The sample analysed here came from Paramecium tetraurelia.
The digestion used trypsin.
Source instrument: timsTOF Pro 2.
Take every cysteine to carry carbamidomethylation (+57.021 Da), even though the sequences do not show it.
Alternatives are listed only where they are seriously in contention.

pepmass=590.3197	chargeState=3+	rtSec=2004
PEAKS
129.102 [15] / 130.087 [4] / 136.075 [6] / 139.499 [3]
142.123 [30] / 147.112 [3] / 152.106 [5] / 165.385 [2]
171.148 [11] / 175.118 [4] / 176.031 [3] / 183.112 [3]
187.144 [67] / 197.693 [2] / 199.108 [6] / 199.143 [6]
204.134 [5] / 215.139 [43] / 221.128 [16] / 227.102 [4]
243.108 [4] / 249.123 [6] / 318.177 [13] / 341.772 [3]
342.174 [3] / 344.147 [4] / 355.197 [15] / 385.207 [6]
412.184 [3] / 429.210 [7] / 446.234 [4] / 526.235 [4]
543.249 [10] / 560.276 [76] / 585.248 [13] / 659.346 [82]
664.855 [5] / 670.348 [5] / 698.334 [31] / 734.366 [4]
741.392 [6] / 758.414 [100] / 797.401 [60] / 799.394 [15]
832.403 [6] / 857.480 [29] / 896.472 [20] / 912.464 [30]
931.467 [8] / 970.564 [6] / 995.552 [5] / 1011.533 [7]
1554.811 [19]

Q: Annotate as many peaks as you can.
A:
| m/z | ion |
|---|---|
| 147.112 | y1 +K |
| 204.134 | y2 +G |
| 318.177 | y3 +N |
| 446.234 | y4 +Q |
| 560.276 | y5 +N |
| 659.346 | y6 +V |
| 758.414 | y7 +V |
| 857.480 | y8 +V |
| 970.564 | y9 +L |
| 664.855 | y12²⁺ +KDD |
| 1554.811 | y14 +PE |
| 215.139 | b2 +IT |
| 912.464 | b8 |
| 1011.533 | b9 +V |
| 129.102 | y1-H2O |
| 130.087 | y1-NH3 |
| 429.210 | y4-NH3 |
| 543.249 | y5-NH3 |
| 741.392 | y7-NH3 |
| 187.144 | a2 |
| 171.148 | int VV-CO |
| 199.108 | int TP |
| 199.143 | int VV |
| 227.102 | int PE |
| 243.108 | int NQ |
| 342.174 | int VNQ |
| 344.147 | int DDL |
| 355.197 | int PEK |
| 585.248 | int PEKDD |
| 698.334 | int PEKDDL |

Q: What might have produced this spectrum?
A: ITPEKDDLVVVNQNGK
P(correct): 0.99

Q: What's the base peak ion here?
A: m/z 758.414 is labelled y7, which refers to the last 7 residues (VVNQNGK), charge 1+.